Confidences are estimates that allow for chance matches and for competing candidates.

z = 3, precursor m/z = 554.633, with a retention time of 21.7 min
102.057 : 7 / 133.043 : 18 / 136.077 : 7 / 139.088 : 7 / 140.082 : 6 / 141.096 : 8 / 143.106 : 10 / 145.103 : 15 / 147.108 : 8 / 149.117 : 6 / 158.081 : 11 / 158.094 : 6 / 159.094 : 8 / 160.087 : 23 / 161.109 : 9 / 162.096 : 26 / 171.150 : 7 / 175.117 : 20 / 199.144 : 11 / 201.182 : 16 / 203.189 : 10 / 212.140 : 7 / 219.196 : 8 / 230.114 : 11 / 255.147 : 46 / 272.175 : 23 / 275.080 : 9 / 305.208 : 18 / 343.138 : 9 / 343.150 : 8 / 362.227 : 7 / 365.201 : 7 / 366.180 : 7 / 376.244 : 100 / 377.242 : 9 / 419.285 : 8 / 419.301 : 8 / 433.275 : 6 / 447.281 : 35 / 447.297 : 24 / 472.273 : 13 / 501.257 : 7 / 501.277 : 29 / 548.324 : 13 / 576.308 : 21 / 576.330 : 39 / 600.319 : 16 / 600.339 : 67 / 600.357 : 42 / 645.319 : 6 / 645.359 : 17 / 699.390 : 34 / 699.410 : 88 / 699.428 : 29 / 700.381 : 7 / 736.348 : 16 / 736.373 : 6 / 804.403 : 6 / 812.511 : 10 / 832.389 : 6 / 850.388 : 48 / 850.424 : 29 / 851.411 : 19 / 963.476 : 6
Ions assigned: {"175.117": "y1", "272.175": "y2", "501.277": "y4", "600.339": "y5", "699.410": "y6", "812.511": "y7", "376.244": "b1", "447.281": "b2", "576.330": "b3", "736.348": "b4", "850.388": "b5", "963.476": "b6", "158.094": "y1-NH3", "255.147": "y2-NH3", "832.389": "b5-H2O", "419.285": "a2", "548.324": "a3", "275.080": "int(C[Carbamidomethyl]N)", "133.043": "C(cam) immonium", "305.208": "whole tag"}
Proposed sequence: [iTRAQ8plex]-AAEC[Carbamidomethyl]NIVVTQPR
Confidence: almost certain
Elemental formula: C63[13C]7H120N21[15N]O22S
Monoisotopic mass: 1660.8873 Da
Share of listed intensity explained: 52%
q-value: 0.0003
Source protein: RNA helicase (DHX9, A0ABI7WE28)
Residues: 436-447
Organism: Felis catus
Measured neutral mass: 1660.877 Da
Stretches of unproven order: T9-Q10

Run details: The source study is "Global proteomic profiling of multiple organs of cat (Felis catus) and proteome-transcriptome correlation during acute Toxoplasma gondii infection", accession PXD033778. Species: Felis catus. The sample: time: 7 days post-infection. Peptides were produced with trypsin as the protease. The instrument in this experiment was TripleTOF 5600.